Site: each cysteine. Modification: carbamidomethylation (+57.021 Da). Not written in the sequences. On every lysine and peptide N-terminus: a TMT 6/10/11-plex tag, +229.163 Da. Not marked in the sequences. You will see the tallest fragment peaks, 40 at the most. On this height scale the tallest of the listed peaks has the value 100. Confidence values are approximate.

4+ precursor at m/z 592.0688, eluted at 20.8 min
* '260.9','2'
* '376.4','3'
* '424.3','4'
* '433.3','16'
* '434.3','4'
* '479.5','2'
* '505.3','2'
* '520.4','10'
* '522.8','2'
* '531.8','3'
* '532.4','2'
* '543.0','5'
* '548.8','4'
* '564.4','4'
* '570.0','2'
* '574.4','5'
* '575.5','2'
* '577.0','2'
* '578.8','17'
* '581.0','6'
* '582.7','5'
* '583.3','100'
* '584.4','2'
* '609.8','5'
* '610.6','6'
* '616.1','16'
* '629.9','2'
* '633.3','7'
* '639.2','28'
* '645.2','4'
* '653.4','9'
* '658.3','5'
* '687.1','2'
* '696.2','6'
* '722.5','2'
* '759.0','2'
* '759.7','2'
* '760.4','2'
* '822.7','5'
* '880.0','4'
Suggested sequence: FQSPGTQSSRPIQDSSGK (prob. 99%)
Modifications: only the fixed ones; Calculated monoisotopic mass: 2364.2439 Da; Backbone bonds with an ion: 8 of 17; Precursor neutral mass: 2364.246 Da
Fragment annotation:
y1: 376.4
y2: 433.3
y3: 520.4
y5: 722.5
y11^2+: 696.2
b2: 505.3
b10^2+: 653.4
b13^2+: 822.7
b14^2+: 880.0
b3-H2O: 574.4
a3: 564.4
y2 isotope: 434.3

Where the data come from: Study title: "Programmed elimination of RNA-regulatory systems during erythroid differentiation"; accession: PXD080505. The study covers Homo sapiens and Mus musculus. Conditions of this sample: material: sorted blood reticulocytes; method: TMT multiplexed, SPS-MS3 with FAIMS; fraction: BPRP fraction 08. The enzyme used for digestion was trypsin. Fragmentation was carried out by CID. Expect fragment mass errors of up to 0.5 m/z.